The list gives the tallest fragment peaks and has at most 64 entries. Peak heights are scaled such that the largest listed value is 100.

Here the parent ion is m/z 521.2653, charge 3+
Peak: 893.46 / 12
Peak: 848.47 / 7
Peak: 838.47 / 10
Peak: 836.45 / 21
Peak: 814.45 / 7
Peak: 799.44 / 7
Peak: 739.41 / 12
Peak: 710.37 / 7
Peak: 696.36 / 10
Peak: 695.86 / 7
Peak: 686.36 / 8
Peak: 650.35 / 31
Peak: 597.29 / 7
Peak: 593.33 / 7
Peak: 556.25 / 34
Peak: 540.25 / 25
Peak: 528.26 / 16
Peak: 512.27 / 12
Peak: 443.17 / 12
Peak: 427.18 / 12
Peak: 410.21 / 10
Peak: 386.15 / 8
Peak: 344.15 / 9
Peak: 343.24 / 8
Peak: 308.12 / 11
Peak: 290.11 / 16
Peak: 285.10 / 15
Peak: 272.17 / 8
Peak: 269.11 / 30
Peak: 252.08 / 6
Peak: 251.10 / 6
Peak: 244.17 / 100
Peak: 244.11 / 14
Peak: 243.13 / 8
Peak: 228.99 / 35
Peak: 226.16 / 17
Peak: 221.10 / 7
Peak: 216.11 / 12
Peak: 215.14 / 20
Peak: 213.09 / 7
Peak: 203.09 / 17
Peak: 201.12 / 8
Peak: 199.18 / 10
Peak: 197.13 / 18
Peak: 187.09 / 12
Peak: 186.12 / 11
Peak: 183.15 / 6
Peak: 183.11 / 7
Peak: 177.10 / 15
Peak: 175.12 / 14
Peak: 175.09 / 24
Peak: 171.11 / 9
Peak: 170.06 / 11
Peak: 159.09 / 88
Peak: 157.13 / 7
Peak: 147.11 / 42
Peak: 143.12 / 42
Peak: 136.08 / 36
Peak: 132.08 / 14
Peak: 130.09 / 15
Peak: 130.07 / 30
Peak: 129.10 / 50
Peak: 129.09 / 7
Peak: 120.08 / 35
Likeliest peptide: M[Oxidation]HTGIIGWGSYVPK (prob. 0.99)
Modifications: oxidation on M1 | Monoisotopic mass: 1560.7759 Da | Error: -1.2 ppm | Backbone bonds with an ion: 10 of 13 | Order taken from the database: M1-H2, G7-W8, S10-Y11
Ion assignments:
129.10  y1-H2O
130.09  y1-NH3
136.08  imm Y
147.11  y1
159.09  imm W
213.09  b4-H2O²⁺
221.10  b2-CH4SO
226.16  y2-H2O
244.17  y2
285.10  b2
290.11  internal GSY-H2O
308.12  internal GSY
343.24  y3
386.15  b3
410.21  y7-NH3²⁺
443.17  b4
528.26  a5
556.25  b5
593.33  y5
650.35  y6
893.46  y8

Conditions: Sample conditions: organism: Metallosphaera javensis; material: whole cells; treatment: none (host monoculture). The proteins had been digested by trypsin. The measurements used Orbitrap Exploris 480 as the mass spectrometer and HCD for fragmentation.